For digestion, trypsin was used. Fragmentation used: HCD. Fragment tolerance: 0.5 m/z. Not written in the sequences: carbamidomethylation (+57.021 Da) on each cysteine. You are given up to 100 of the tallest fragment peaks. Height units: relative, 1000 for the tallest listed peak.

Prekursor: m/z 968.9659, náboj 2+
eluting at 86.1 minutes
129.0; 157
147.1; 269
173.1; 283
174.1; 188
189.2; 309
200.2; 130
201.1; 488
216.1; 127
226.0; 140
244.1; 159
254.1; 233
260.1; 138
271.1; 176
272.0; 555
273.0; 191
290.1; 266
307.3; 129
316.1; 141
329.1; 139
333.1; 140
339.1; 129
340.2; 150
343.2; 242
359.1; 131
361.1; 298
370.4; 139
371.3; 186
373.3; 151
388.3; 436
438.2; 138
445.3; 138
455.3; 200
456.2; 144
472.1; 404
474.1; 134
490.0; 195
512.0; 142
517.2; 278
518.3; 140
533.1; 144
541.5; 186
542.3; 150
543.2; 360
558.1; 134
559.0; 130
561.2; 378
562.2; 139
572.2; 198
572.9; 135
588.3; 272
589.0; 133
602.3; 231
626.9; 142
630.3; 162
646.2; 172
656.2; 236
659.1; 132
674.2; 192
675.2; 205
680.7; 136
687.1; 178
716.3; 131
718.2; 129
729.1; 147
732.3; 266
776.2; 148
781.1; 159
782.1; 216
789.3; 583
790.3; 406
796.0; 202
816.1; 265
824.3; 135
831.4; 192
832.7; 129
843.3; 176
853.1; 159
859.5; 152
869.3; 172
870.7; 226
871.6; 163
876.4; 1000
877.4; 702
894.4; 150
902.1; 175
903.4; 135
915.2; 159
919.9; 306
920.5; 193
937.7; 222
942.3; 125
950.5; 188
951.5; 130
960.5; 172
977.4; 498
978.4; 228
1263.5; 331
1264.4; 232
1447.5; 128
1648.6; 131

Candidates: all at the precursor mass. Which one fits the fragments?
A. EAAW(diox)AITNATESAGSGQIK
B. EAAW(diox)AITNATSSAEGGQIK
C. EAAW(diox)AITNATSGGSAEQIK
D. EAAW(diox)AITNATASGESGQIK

The peptide is EAAW(diox)AITNATSGGSAEQIK (C). Count the b and y ions that match: 16 for A, 16 for B, 19 for C and 16 for D.

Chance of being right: 0.90
What each peak is: y9 876.4 | y9 13C 877.4 | y8 789.3 | b3 272.0 | y10 977.4 | b2 201.1 | y3 388.3 | b4-18 472.1 | b5 561.2 | b5-18 543.2 | y13 1263.5 | a2 173.1 | y4 517.2 | y5 588.3 | y1 147.1 | y7 732.3 | b6-18 656.2 | b3-18 254.1 | y13 13C 1264.4 | y10 13C 978.4 | y6 675.2 | b6 674.2 | a6 646.2 | a3 244.1 | y1-18 129.0 | a5 533.1 | b5 13C 562.2 | y2 260.1 | b9-18 942.3